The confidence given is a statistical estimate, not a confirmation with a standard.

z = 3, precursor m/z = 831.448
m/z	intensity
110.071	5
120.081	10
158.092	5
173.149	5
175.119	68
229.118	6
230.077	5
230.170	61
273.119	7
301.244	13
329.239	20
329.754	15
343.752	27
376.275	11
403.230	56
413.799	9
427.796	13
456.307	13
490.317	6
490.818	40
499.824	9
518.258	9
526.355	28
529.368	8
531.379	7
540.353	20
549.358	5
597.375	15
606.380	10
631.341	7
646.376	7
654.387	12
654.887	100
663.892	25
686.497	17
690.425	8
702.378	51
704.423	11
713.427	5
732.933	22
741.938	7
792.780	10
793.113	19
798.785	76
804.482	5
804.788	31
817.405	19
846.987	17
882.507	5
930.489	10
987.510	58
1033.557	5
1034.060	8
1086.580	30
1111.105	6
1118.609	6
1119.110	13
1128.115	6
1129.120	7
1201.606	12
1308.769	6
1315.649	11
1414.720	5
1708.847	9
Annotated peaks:
175.119 → y1
403.230 → y3
518.258 → y4
631.341 → y5
702.378 → y6
817.405 → y7
930.489 → y8
987.510 → y9
1086.580 → y10
1201.606 → y11
1315.649 → y12
1414.720 → y13
329.239 → b1
686.497 → b2
343.752 → b2 2+
427.796 → b4 2+
456.307 → b5 2+
158.092 → y1-NH3
273.119 → y2-NH3
1708.847 → y17-H3PO4
1033.557 → y18-H3PO4 2+
490.818 → b6-H3PO4 2+
540.353 → b7-H3PO4 2+
597.375 → b8-H3PO4 2+
1308.769 → b9-H3PO4
654.887 → b9-H3PO4 2+
704.423 → b10-H3PO4 2+
732.933 → b11-H3PO4 2+
846.987 → b13-H3PO4 2+
882.507 → b14-H3PO4 2+
301.244 → a1
798.785 → precursor-H3PO4 3+
229.118 → internal LD
230.077 → internal ND
526.355 → internal K[TMT6plex]PA
230.170 → whole tag
1034.060 → y18-H3PO4 2+ isotope
Match: [TMT6plex]-VK[TMT6plex]PAGS[Phospho]VNDVGLDALDLDR
Posterior probability: 0.99
Mods: a TMT 6/10/11-plex tag on the N-terminus, a TMT 6/10/11-plex tag on K2 and phosphorylation on S6; Chemical formula: C99[13C]8H181N26[15N]2O37P; Theoretical neutral mass: 2491.3089 Da; Explained intensity: 77%; Measured neutral mass: 2491.322 Da

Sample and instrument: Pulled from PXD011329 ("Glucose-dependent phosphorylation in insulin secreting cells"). The biological source of the sample is Rattus norvegicus. Sample conditions: strain: INS-1E; material: cell lysate; medium: Krebs-Ringer bicarbonate HEPES buffer; extract: TiO2 phosphopeptide-enriched; multiplexed conditions: high glucose 16.7 mM and low glucose 2.5 mM at 5, 30 and 60 min. Enzyme used for proteolysis: trypsin. Instrument for these spectra: LTQ Orbitrap Elite.